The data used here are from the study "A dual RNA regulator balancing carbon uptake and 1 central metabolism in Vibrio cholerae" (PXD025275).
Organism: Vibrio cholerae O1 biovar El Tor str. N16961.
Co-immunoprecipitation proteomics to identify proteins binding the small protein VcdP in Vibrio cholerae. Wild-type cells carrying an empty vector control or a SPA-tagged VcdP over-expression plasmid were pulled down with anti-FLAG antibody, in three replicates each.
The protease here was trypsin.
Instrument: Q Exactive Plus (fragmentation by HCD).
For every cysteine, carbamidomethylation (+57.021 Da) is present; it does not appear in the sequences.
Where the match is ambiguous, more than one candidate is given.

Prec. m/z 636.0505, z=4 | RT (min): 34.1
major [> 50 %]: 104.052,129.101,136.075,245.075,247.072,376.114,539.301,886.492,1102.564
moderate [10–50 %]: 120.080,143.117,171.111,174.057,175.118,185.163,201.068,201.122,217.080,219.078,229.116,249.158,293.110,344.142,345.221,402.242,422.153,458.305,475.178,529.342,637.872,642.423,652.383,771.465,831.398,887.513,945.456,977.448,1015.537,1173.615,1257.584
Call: MDEVIYEEFKGTGNM[Oxidation]ELHLNR
Confidence in the match: very high, 99%
PTMs: oxidation on M15
Molecular formula: C109H169N29O37S2
Precursor mass error: +2.1 ppm
Share of listed intensity explained: 43%
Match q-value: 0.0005
Organism: Vibrio cholerae
Residues whose order the peaks leave open: M1-D2, Y6-E7, E8-K10, G11-E16, L19-N20
Fragment assignments: 175.118 -> y1 | 402.242 -> y3 | 539.301 -> y4 | 652.383 -> y5 | 1257.584 -> y11 | 831.398 -> y14++ | 977.448 -> y16++ | 247.072 -> b2 | 376.114 -> b3 | 475.178 -> b4 | 945.456 -> y16-CH4SO++ | 219.078 -> a2 | 344.142 -> int. DEV | 422.153 -> int. YEE | 104.052 -> imm M | 120.080 -> imm F | 136.075 -> imm Y